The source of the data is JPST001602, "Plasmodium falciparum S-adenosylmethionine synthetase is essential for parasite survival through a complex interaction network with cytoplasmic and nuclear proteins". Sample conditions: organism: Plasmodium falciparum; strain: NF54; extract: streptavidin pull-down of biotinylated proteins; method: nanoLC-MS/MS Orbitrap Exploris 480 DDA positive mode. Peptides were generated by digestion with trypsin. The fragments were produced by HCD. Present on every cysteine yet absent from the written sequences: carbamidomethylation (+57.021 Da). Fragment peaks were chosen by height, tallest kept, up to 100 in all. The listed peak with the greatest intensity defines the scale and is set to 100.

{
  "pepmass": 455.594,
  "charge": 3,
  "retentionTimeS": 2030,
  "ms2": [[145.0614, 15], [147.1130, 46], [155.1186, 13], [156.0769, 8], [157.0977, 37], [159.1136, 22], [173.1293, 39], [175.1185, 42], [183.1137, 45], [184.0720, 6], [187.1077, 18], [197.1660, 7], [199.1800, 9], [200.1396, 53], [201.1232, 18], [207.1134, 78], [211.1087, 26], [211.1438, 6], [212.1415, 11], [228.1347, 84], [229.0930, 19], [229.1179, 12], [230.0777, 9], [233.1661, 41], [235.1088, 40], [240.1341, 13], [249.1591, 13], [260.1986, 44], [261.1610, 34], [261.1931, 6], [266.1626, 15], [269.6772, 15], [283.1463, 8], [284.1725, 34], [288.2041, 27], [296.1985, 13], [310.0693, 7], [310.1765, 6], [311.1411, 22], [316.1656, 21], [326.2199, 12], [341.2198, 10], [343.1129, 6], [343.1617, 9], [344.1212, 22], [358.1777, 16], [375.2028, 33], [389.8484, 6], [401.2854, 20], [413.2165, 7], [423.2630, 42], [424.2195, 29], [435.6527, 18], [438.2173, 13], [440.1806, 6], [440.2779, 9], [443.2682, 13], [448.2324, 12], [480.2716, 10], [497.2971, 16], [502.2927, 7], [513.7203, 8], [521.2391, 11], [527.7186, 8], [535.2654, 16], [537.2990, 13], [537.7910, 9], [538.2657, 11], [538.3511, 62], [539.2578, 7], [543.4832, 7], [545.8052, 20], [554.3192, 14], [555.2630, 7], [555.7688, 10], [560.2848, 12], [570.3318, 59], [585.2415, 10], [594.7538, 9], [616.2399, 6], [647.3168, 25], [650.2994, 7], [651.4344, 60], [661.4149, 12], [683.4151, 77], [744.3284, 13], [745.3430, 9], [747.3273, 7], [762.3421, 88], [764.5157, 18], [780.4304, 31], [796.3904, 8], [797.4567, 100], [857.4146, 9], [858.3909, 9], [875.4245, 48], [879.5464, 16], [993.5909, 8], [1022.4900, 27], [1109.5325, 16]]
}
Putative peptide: GSLNNDIIHLLR
Reliability: 0.99
Chemical formula: C59H101N19O18 | Bond coverage: 10 of 11 | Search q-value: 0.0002 | Neutral mass: 1363.760 Da | Residues whose order the peaks leave open: G1-S2
Assigned peaks:
m/z 175.1185: y1
m/z 288.2041: y2
m/z 401.2854: y3
m/z 538.3511: y4
m/z 269.6772: y4++
m/z 651.4344: y5
m/z 326.2199: y5++
m/z 764.5157: y6
m/z 879.5464: y7
m/z 440.2779: y7++
m/z 993.5909: y8
m/z 497.2971: y8++
m/z 554.3192: y9++
m/z 145.0614: b2
m/z 261.1610: y4-NH3++
m/z 545.8052: y9-NH3++
m/z 240.1341: b3-H2O
Likely co-fragmented peptide: GVVSFIDSFEHK/3 at m/z 455.57, with y1 147.1130, b2 157.0977, y2 284.1725, y3 413.2165, y4 560.2848, y5 647.3168, y6 762.3421, y7 875.4245, y9 1109.5325